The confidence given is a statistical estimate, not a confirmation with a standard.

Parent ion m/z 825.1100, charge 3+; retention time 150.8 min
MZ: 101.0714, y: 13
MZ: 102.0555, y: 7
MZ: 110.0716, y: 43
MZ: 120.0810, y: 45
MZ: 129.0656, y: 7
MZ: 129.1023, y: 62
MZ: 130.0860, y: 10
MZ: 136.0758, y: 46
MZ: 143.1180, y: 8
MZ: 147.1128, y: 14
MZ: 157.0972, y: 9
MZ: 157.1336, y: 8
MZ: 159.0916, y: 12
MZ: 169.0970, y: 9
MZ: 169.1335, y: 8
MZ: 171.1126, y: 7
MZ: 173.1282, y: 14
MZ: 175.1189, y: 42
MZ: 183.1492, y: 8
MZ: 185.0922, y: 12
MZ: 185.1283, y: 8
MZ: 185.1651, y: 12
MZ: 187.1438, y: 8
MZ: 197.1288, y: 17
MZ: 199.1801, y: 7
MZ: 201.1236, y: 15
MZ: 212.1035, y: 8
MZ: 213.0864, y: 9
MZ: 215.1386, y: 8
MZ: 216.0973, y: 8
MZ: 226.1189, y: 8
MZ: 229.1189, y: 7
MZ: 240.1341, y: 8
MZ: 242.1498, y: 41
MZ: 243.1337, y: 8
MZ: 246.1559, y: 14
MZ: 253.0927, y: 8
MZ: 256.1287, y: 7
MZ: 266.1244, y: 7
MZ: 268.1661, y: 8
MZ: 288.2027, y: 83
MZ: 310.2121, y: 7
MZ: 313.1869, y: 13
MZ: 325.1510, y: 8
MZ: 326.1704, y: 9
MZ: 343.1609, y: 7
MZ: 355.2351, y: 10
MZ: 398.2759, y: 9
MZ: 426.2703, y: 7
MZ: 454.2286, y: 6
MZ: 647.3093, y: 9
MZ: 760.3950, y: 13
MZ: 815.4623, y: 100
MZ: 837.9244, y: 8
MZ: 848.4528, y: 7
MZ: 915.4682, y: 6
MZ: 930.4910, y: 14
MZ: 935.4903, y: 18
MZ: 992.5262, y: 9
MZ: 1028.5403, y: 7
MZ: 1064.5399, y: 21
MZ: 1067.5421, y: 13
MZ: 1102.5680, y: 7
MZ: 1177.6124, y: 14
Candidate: AGLLALM[Oxidation]LHQTIQHDPLTTDLR (probable)
Chemical formula: C108H181N31O33S
Calculated mass: 2472.3159 Da
Precursor error: -3.1 ppm
Matched intensity: 53%
Protein match: CXXC-type zinc finger protein 1 (CXXC1, Q9P0U4)
Protein positions: 630-651
Organism: Homo sapiens
Precursor neutral mass: 2472.308 Da
Order not shown by the fragments: A1-G2, L6-L8, H9-Q13, P16-D20
Interpreted peaks:
ion	m/z
a2	101.07
H immonium	110.07
b2	129.07
int. GL-28	143.12
int. LA-28	157.13
int. GL	171.11
y1	175.12
int. DP-28	185.09
int. LA	185.13
int. TI-28	187.14
int. TI-18	197.13
int. DL-28	201.12
int. DP	213.09
int. TI	215.14
int. DL	229.12
b3	242.15
int. HD	253.09
int. HQ	266.12
y2	288.20
int. DPL	326.17
b4	355.24
a5	398.28
b5	426.27
y13-18^2	760.40
y7	815.46
y14^2	837.92
y8	930.49
y9	1067.54

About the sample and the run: The origin of the sample is Homo sapiens. Sample conditions: material: fibroblast cells; treatment: interleukin 1-beta; extract: nuclear protein fraction; method: data-dependent LC-MS/MS, Q Exactive, label-free. Enzymatic digestion was performed using trypsin. The data were collected using HCD fragmentation.